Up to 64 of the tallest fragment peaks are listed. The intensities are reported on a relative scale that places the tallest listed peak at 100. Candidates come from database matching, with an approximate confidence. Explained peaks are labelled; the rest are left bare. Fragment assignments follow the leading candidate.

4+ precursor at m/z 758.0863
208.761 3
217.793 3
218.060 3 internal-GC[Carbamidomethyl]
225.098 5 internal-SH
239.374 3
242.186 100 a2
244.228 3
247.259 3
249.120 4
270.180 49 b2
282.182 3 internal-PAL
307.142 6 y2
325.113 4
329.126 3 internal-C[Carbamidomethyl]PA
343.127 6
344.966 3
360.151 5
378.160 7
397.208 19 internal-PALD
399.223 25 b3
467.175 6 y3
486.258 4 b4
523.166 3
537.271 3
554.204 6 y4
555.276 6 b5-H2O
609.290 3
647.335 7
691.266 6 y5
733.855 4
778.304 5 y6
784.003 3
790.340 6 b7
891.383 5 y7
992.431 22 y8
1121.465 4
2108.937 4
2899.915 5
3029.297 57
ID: [Carbamidomethyl]-LVESSGC[Carbamidomethyl]PALDC[Carbamidomethyl]PESHQITLSHSC[Carbamidomethyl]C[Carbamidomethyl]K, 40%
Neutral mass: 3028.316 Da

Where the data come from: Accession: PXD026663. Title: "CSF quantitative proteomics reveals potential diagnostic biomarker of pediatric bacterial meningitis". The sample analysed here came from Homo sapiens. Experimental condition: material: cerebrospinal fluid. Protein cleavage by trypsin. What were the spectra measured on? Q Exactive. Note that fragments of known charge are reported as if singly charged.